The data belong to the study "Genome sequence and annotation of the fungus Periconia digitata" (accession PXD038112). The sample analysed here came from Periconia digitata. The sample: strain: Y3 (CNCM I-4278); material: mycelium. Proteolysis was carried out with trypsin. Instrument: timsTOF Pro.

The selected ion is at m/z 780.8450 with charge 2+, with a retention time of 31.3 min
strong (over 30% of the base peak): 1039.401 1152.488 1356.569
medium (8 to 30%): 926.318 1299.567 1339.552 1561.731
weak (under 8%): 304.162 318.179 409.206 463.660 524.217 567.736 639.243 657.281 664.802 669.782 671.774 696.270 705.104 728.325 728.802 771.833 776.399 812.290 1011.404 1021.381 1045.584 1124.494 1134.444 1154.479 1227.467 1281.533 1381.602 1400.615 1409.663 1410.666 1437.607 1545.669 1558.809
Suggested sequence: HSQNGDGDDLIFGVS
How sure: 0.99
Mods: none; Chemical formula: C65H97N19O26; Calculated monoisotopic mass: 1559.6852 Da; Precursor mass error: -6.3 ppm; Bonds covered: 9 of 14; Protein: Protein phosphatase 2C homolog 2 (PDIGIT_LOCUS11395, A0A9W4XNR0); Residues: 13-27; Organism: Periconia digitata; Measured neutral mass: 1559.675 Da; Stretches of unproven order: H1-G5
Fragment ions:
304.162  int(FGV)
318.179  int(IFG)
409.206  y4
463.660  b9++
524.217  b5
567.736  b11-H2O++
639.243  b6
669.782  b13-H2O++
696.270  b7
728.325  b14++
771.833  prec-H2O++
926.318  b9
1011.404  a10
1021.381  b10-H2O
1039.401  b10
1124.494  a11
1152.488  b11
1281.533  b12-H2O
1299.567  b12
1339.552  b13-NH3
1356.569  b13